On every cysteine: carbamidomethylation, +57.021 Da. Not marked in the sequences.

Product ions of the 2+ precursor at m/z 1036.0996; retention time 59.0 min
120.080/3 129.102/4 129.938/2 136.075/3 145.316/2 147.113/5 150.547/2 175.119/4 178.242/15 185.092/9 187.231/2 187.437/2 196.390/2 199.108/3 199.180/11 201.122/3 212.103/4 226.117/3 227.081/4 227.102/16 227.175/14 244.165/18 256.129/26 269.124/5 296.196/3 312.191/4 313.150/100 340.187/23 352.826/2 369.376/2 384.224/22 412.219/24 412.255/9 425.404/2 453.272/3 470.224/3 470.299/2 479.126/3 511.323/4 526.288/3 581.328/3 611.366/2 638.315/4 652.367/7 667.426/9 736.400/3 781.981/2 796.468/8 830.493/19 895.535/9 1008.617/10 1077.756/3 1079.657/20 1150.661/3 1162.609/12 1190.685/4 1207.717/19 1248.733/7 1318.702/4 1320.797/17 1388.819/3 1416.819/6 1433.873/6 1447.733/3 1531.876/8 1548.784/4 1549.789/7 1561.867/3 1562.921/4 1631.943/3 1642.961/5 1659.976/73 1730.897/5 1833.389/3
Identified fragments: 147.11 = y1 | 244.17 = y2 | 412.26 = y4 | 511.32 = y5 | 667.43 = y6 | 796.47 = y7 | 895.54 = y8 | 1008.62 = y9 | 1079.66 = y10 | 1207.72 = y11 | 1320.80 = y12 | 1433.87 = y13 | 1562.92 = y14 | 1659.98 = y15 | 830.49 = y15++ | 185.09 = b2 | 256.13 = b3 | 313.15 = b4 | 412.22 = b5 | 638.32 = b7 | 129.10 = y1-H2O | 1190.69 = y11-NH3 | 1642.96 = y15-NH3 | 384.22 = a5 | 199.11 = int(PE-CO) | 199.18 = int(IL-CO) | 227.10 = int(PE) | 227.18 = int(IL) | 340.19 = int(PEI) | 453.27 = int(PEIL) | 581.33 = int(PEILQ) | 652.37 = int(PEILQA)
Ranking: {"[Delta:H(2)C(2)]-TGAGVPEILQAIVERVPAPK": "fairly high"}
Modifications: an acetaldehyde adduct on the N-terminus
Monoisotopic mass: 2070.1837 Da
Error: +0.4 ppm
Cleavages seen: 17 of 19
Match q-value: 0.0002
Source protein: Elongation factor 4 (lepA, A0A2D3L8F6)
Organism: Prevotella intermedia
Observed mass: 2070.185 Da

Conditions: The sample derives from Prevotella intermedia ATCC 25611 = DSM 20706. Sample details: strain: ATCC 25611; medium: brain-heart infusion and tryptic soy broth with hemin, vitamin K and cysteine; time: 24 h growth. Protein cleavage by trypsin. The peptides were measured on Orbitrap Fusion Lumos.